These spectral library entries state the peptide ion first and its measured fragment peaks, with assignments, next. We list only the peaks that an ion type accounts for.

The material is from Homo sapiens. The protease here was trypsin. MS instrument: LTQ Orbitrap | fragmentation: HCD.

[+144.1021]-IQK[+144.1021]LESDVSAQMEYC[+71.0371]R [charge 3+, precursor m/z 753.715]
136.076	122	Imm-Y
145.109	334	cleaved tag
175.119	88	y1
329.727	133	b3^2
349.165	120	y2
386.271	142	b4^2
450.791	430	b5^2
485.302	84	b6-18^2
494.308	98	b6^2
512.228	261	y3
542.814	98	b7-18^2
551.821	999	b7^2
601.355	115	b8^2
635.865	151	b9-18^2
636.365	176	b9-18^2 M+1
641.271	231	y4
644.867	158	b9^2
645.374	167	b9^2 M+1
772.311	155	y5
Assignment confidence: 90%